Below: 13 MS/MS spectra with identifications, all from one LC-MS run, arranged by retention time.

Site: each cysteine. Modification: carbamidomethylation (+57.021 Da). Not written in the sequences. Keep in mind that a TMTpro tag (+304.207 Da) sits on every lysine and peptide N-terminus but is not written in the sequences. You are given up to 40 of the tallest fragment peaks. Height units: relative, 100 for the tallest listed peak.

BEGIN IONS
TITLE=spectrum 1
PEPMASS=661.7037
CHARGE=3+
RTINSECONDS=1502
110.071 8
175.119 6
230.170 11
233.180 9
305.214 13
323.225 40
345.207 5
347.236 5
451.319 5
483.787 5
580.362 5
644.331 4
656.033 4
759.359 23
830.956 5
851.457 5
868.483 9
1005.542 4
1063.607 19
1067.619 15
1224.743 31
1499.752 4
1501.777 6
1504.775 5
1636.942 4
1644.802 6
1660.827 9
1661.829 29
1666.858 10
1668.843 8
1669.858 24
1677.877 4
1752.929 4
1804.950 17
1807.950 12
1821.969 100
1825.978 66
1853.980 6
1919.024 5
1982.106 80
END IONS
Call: SHDDPKDEK (0.90)
Calculated monoisotopic mass: 1982.0891 Da
Share of listed intensity explained: 15%
Cleavages seen: 4 of 8
Organism: Rattus norvegicus
Precursor neutral mass: 1982.089 Da
Matched peaks: Imm-H 110.071, cleaved tag 305.214, y1+ 451.319, y2+ 580.362, b3+ 644.331, parent-NH3+++ 656.033, b4+ 759.359, y5+ 1224.743

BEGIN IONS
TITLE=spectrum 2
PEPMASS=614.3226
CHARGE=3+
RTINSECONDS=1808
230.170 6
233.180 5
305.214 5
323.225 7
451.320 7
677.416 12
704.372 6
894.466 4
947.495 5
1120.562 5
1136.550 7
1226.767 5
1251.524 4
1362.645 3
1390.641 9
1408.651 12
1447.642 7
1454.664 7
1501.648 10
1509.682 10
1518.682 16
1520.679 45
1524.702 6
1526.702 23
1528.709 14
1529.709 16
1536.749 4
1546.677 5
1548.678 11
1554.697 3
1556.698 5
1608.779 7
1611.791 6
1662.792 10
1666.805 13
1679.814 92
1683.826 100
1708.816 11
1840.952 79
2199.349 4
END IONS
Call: MERPEGCPEK (0.90)
Calculated monoisotopic mass: 1839.9468 Da
Share of listed intensity explained: 22%
Cleavages seen: 4 of 9
Precursor neutral mass: 1839.946 Da
Matched peaks: cleaved tag 305.214, y1+ 451.320, y3+ 677.416, b3-NH3+ 704.372, y5+ 894.466, b5+ 947.495, y7+ 1120.562, a9+ 1362.645, b9+ 1390.641, parent+ 1840.952

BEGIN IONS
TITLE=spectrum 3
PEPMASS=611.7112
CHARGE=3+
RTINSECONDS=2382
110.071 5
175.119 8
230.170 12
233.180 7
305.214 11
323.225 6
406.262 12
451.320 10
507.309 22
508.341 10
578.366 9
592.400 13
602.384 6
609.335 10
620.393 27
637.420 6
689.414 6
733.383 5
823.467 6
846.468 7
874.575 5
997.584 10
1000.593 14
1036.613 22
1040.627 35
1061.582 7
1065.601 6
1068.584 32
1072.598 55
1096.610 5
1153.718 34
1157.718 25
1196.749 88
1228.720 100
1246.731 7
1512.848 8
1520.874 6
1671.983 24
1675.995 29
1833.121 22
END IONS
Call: KHLIIGVSSDR (0.90)
Calculated monoisotopic mass: 1832.1129 Da
Share of listed intensity explained: 9%
Cleavages seen: 5 of 10
Precursor neutral mass: 1832.112 Da
Matched peaks: Imm-H 110.071, y1+ 175.119, cleaved tag 305.214, y7+ 733.383, y8+ 846.468, b2+ 874.575, y10+ 1096.610, parent+ 1833.121

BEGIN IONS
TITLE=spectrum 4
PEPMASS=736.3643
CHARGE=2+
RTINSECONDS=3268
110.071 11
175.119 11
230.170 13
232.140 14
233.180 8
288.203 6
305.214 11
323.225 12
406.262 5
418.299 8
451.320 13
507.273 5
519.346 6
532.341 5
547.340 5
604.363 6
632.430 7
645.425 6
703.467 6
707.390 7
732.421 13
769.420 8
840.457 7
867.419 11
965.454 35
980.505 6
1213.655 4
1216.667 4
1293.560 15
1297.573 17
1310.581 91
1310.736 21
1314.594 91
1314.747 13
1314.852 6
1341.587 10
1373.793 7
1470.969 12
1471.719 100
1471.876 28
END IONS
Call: SDSLCLMEGR (0.90)
Calculated monoisotopic mass: 1470.7131 Da
Share of listed intensity explained: 30%
Cleavages seen: 6 of 9
Precursor neutral mass: 1470.714 Da
Matched peaks: y1+ 175.119, y2+ 232.140, cleaved tag 305.214, b2+ 507.273, b4+ 707.390, b5+ 867.419, y8+ 965.454, b6+ 980.505, parent+ 1471.719

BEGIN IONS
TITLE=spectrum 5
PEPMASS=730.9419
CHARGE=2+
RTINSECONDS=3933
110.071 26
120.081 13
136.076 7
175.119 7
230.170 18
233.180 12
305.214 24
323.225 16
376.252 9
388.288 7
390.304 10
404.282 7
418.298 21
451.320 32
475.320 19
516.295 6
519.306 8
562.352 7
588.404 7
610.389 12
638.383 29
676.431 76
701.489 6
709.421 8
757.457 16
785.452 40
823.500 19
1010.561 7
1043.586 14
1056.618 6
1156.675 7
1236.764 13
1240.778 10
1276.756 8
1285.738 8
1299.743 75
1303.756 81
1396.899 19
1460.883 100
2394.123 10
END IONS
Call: LGYFPQK (0.98)
Calculated monoisotopic mass: 1459.8684 Da
Share of listed intensity explained: 54%
Cleavages seen: 5 of 6
Organism: Rattus norvegicus
Precursor neutral mass: 1459.869 Da
Matched peaks: Imm-F 120.081, Imm-Y 136.076, cleaved tag 305.214, a1+ 390.304, b1+ 418.298, y1+ 451.320, b2+ 475.320, y2-NH3+ 562.352, a3+ 610.389, b3+ 638.383, y3+ 676.431, a4+ 757.457, b4+ 785.452, y4+ 823.500, b6+ 1010.561, y6+ 1043.586, parent+ 1460.883

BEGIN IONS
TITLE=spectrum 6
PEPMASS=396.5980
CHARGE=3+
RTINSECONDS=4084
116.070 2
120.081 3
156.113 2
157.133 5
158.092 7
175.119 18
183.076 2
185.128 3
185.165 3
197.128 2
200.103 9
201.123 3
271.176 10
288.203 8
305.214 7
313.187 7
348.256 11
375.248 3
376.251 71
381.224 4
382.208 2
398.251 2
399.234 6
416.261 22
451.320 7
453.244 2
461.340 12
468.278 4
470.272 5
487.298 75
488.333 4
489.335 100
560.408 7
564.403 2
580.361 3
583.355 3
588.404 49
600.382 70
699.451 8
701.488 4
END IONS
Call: ALVLAQIR (0.99)
Calculated monoisotopic mass: 1186.7722 Da
Share of listed intensity explained: 91%
Cleavages seen: 7 of 7
Precursor neutral mass: 1186.772 Da
Matched peaks: int. LA-CO 157.133, y1-NH3+ 158.092, y1+ 175.119, int. LA 185.128, int. AQ 200.103, y2-NH3+ 271.176, y2+ 288.203, cleaved tag 305.214, int. LAQ 313.187, a1+ 348.256, b1+ 376.251, y3-H2O+ 398.251, y3-NH3+ 399.234, y3+ 416.261, a2+ 461.340, y4-NH3+ 470.272, y4+ 487.298, b2+ 489.335, a3+ 560.408, y5-NH3+ 583.355, b3+ 588.404, y5+ 600.382, y6+ 699.451, b4+ 701.488

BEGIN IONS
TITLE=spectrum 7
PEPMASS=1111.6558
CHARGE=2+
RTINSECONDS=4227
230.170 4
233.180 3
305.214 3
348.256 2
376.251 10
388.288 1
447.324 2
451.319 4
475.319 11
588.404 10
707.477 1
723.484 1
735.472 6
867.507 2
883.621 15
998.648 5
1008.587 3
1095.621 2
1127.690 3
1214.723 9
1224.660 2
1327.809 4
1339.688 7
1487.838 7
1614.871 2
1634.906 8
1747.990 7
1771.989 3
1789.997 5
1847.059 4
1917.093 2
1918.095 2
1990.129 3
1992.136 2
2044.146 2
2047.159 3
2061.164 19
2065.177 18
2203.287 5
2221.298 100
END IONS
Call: AVLFCLSEDKK (0.99)
Calculated monoisotopic mass: 2221.2962 Da
Share of listed intensity explained: 43%
Cleavages seen: 10 of 10
Precursor neutral mass: 2221.297 Da
Matched peaks: cleaved tag 305.214, a1+ 348.256, b1+ 376.251, a2+ 447.324, y1+ 451.319, b2+ 475.319, b3+ 588.404, a4+ 707.477, b4+ 735.472, y2+ 883.621, y3+ 998.648, b6+ 1008.587, b7+ 1095.621, y4+ 1127.690, y5+ 1214.723, b8+ 1224.660, y6+ 1327.809, b9+ 1339.688, y7+ 1487.838, y8+ 1634.906, y9+ 1747.990, b10+ 1771.989, y10+ 1847.059

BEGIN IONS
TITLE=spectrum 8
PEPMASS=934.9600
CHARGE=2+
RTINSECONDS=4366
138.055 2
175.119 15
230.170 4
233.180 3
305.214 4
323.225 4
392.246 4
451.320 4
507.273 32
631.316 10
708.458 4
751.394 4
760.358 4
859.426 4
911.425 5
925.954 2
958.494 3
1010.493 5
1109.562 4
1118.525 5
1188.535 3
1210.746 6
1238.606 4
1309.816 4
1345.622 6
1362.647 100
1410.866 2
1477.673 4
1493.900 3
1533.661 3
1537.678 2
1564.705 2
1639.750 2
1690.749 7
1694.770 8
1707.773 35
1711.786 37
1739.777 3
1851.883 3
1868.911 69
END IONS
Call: SDPFCVVELNNDR (0.99)
Calculated monoisotopic mass: 1867.9059 Da
Share of listed intensity explained: 67%
Cleavages seen: 8 of 12
Organism: Rattus norvegicus
Precursor neutral mass: 1867.905 Da
Matched peaks: y1+ 175.119, cleaved tag 305.214, b1+ 392.246, b2+ 507.273, y5+ 631.316, b4+ 751.394, y6+ 760.358, y7+ 859.426, b5+ 911.425, parent-H2O++ 925.954, y8+ 958.494, b6+ 1010.493, b7+ 1109.562, y9+ 1118.525, b8+ 1238.606, y11-NH3+ 1345.622, y11+ 1362.647, y12+ 1477.673, parent+ 1868.911

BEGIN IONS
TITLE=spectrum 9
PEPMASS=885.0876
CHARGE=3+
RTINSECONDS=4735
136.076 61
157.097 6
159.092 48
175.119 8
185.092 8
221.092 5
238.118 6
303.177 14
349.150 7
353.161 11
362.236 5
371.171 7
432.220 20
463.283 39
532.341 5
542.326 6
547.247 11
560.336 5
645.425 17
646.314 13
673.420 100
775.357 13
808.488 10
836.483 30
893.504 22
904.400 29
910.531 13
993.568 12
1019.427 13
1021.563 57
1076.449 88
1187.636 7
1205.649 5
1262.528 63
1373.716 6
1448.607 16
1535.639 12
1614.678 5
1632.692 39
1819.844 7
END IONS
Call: GTPLYGQPSWWGDEEVDEQR (0.99)
Calculated monoisotopic mass: 2652.2417 Da
Share of listed intensity explained: 97%
Cleavages seen: 19 of 19
Precursor neutral mass: 2652.241 Da
Matched peaks: Imm-Y 136.076, int. PS-CO 157.097, Imm-W 159.092, y1+ 175.119, int. PS 185.092, int. YG 221.092, y2+ 303.177, int. YGQ 349.150, int. PSW-H2O 353.161, b1+ 362.236, int. PSW 371.171, y3+ 432.220, b2+ 463.283, a3+ 532.341, b3-H2O+ 542.326, y4+ 547.247, b3+ 560.336, a4+ 645.425, y5+ 646.314, b4+ 673.420, y6+ 775.357, a5+ 808.488, b5+ 836.483, b6+ 893.504, y7+ 904.400, a7+ 993.568, y8+ 1019.427, b7+ 1021.563, y9+ 1076.449, b9-H2O+ 1187.636, b9+ 1205.649, y10+ 1262.528, b10-H2O+ 1373.716, y11+ 1448.607, y12+ 1535.639, y13-H2O+ 1614.678, y13+ 1632.692

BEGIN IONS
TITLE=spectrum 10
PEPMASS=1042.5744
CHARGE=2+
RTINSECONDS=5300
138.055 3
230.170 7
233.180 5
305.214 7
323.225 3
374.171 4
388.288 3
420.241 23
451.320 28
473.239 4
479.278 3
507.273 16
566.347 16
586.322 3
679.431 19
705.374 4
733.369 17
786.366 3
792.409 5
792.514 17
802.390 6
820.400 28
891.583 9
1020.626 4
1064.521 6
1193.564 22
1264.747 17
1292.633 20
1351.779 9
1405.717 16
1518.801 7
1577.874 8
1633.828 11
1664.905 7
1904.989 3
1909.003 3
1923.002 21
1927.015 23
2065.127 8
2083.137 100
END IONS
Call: DSPESPFEVIIDK (0.99)
Calculated monoisotopic mass: 2083.1334 Da
Share of listed intensity explained: 65%
Cleavages seen: 10 of 12
Organism: Rattus norvegicus
Precursor neutral mass: 2083.134 Da
Matched peaks: cleaved tag 305.214, int. PFE 374.171, b1+ 420.241, y1+ 451.320, int. PFEV 473.239, a2+ 479.278, b2+ 507.273, y2+ 566.347, int. PFEVI 586.322, y3+ 679.431, a4+ 705.374, b4+ 733.369, a5+ 792.409, y4+ 792.514, b5-H2O+ 802.390, b5+ 820.400, y5+ 891.583, y6+ 1020.626, b7+ 1064.521, b8+ 1193.564, y8+ 1264.747, b9+ 1292.633, y9+ 1351.779, b10+ 1405.717, b11+ 1518.801, y11+ 1577.874, b12+ 1633.828, y12+ 1664.905

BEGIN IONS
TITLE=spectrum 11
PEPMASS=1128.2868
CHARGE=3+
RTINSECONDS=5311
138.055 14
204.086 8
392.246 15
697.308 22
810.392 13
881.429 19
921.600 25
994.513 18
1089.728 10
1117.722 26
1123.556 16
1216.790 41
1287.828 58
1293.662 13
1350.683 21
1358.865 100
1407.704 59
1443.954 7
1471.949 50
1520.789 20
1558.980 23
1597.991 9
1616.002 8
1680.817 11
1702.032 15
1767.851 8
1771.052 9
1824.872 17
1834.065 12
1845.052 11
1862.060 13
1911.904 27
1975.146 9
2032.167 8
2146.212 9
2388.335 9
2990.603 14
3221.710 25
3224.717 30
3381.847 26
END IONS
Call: SPKPVVAAISGSCLGGGLELAIACQYR (0.99)
Calculated monoisotopic mass: 3381.8398 Da
Share of listed intensity explained: 76%
Cleavages seen: 19 of 26
Precursor neutral mass: 3381.839 Da
Matched peaks: b1+ 392.246, y5+ 697.308, y6+ 810.392, y7+ 881.429, b3+ 921.600, y8+ 994.513, a5+ 1089.728, b5+ 1117.722, y9+ 1123.556, b6+ 1216.790, b7+ 1287.828, y11+ 1293.662, y12+ 1350.683, b8+ 1358.865, y13+ 1407.704, a9+ 1443.954, b9+ 1471.949, y14+ 1520.789, b10+ 1558.980, b11-H2O+ 1597.991, b11+ 1616.002, y15+ 1680.817, y16+ 1767.851, y17+ 1824.872, b13-H2O+ 1845.052, y18+ 1911.904

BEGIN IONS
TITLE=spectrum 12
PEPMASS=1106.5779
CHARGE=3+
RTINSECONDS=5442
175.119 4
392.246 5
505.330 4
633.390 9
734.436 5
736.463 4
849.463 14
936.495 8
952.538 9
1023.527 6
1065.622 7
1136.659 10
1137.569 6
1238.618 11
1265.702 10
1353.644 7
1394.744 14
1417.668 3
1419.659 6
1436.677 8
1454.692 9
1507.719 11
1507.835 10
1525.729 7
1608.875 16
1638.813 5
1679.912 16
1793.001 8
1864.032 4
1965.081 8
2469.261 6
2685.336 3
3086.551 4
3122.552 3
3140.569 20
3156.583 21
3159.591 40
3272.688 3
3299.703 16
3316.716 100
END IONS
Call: SLQTDSSNTDTALATLEEALSEKER (0.99)
Calculated monoisotopic mass: 3316.7131 Da
Share of listed intensity explained: 53%
Cleavages seen: 22 of 24
Precursor neutral mass: 3316.712 Da
Matched peaks: y1+ 175.119, b1+ 392.246, b2+ 505.330, b3+ 633.390, b4+ 734.436, y3+ 736.463, b5+ 849.463, b6+ 936.495, y5+ 952.538, b7+ 1023.527, y6+ 1065.622, y7+ 1136.659, b8+ 1137.569, b9+ 1238.618, y8+ 1265.702, b10+ 1353.644, y9+ 1394.744, b11-H2O+ 1436.677, b11+ 1454.692, b12-H2O+ 1507.719, y10+ 1507.835, b12+ 1525.729, y11+ 1608.875, b13+ 1638.813, y12+ 1679.912, y13+ 1793.001, y14+ 1864.032, y15+ 1965.081, y20+ 2469.261, y22+ 2685.336

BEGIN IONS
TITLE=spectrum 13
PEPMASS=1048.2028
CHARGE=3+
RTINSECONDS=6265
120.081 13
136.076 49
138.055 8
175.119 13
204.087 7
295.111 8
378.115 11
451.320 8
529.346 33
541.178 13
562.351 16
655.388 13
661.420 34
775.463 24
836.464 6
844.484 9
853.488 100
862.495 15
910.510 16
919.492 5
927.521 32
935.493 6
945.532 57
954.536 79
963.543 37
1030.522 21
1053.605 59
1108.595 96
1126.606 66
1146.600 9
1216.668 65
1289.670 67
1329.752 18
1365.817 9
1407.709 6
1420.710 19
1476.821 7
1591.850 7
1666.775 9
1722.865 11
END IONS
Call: GSLVNSTYYMMDFLYVTPTPLQAAR (0.99)
Calculated monoisotopic mass: 3141.5840 Da
Share of listed intensity explained: 84%
Cleavages seen: 17 of 24
Organism: Rattus norvegicus
Precursor neutral mass: 3141.587 Da
Matched peaks: Imm-F 120.081, Imm-Y 136.076, y1+ 175.119, int. YM 295.111, int. MMD 378.115, int. YMMD 541.178, b3+ 562.351, y6+ 655.388, b4+ 661.420, b5+ 775.463, y8-NH3+ 836.464, b6-H2O+ 844.484, y8+ 853.488, b6+ 862.495, b7-H2O+ 945.532, y9+ 954.536, b7+ 963.543, y10+ 1053.605, b8-H2O+ 1108.595, b8+ 1126.606, y11+ 1216.668, b9+ 1289.670, y12+ 1329.752, b10+ 1420.710, y13+ 1476.821, y14+ 1591.850, b12+ 1666.775

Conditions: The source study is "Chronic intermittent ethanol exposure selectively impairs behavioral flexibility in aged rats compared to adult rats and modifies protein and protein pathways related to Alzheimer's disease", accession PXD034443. The biological source of the sample is Rattus norvegicus. Sample conditions: material: hippocampus; time: aged (70 weeks old at start); tmt mix: ethanol gavage and water gavage rats; fraction: 19. Enzyme: trypsin. Data were collected on Q Exactive HF.